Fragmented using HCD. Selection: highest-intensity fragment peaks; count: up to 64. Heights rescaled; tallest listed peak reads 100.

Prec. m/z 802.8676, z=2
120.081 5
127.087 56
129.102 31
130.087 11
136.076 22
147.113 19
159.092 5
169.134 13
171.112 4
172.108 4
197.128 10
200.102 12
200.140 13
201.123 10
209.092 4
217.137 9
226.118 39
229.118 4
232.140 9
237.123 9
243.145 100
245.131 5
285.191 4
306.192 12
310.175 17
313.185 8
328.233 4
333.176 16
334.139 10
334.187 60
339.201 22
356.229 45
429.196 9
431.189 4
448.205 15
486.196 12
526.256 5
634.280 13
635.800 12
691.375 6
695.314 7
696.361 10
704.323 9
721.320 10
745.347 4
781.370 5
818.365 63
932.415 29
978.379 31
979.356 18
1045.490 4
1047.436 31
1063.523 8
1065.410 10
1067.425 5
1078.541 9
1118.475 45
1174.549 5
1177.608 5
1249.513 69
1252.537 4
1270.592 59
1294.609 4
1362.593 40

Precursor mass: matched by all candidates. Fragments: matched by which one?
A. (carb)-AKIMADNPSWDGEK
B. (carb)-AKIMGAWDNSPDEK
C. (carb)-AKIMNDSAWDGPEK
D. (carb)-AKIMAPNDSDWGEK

The peptide is (carb)-AKIMADNPSWDGEK (A). Series b and y, matched ions: 13 for A, 6 for B, 6 for C and 10 for D.

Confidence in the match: fairly confident
Fragment ions:
129.10,y(1)-H2O
130.09,y(1)-NH3
147.11,y(1)
159.09,Imm-W
217.14,int(IM-CO)
226.12,b(2)-NH3
243.15,b(2)
245.13,int(IM)
328.23,a(3)
333.18,y(3)
339.20,b(3)-NH3
356.23,b(3)
448.21,y(4)
486.20,int(PSWD)
634.28,y(5)
721.32,y(6)
818.37,y(7)
932.42,y(8)
1047.44,y(9)
1118.48,y(10)
1249.51,y(11)
1362.59,y(12)